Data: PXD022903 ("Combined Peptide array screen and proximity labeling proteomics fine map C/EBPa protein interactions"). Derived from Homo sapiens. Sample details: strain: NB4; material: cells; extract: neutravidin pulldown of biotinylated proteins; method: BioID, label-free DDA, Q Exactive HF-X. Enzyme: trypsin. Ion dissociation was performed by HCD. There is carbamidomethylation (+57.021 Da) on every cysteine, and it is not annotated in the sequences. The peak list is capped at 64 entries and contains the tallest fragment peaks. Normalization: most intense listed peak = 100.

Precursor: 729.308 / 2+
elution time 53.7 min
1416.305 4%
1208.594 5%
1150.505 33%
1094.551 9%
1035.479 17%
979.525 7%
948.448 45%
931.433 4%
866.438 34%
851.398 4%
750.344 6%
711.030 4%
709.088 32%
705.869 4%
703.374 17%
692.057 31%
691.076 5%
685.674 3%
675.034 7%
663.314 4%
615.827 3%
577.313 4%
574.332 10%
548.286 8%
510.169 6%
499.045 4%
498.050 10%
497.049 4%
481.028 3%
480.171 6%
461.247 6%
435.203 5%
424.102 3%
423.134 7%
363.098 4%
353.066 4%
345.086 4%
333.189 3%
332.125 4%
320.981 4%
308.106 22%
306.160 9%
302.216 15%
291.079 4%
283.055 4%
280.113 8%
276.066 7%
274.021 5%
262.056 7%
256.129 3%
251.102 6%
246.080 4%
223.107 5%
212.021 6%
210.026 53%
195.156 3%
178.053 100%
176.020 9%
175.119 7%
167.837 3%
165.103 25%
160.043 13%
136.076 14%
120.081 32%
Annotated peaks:
175.119 y1+
306.160 y2+
435.203 y3+
548.286 y4+
663.314 y5+
750.344 y6+
851.398 y7+
948.448 y8+
1035.479 y9+
1150.505 y10+
308.106 b2+
423.134 b3+
510.169 b4+
280.113 a2+
345.086 internal CDS-H2O
363.098 internal CDS
120.081 Imm-F
First choice: FCDSPTSDLEMR (confident)
Modified residues: only the fixed ones
Monoisotopic mass: 1456.5963 Da
Matched intensity: 30%
Cleavages seen: 10 of 11
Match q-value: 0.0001
From protein: Zinc finger protein 609 (ZNF609, O15014)
Protein's organism: Homo sapiens
Measured neutral mass: 1456.601 Da
Order taken from the database: F1-C2
Likely co-fragmented peptide: YSNDLYELQASR (2+), giving b2+ 251.102, y3+ 333.189, y4+ 461.247, b4+ 480.171, y5+ 574.332, y6+ 703.374, y7+ 866.438, y8+ 979.525, y9+ 1094.551, y10+ 1208.594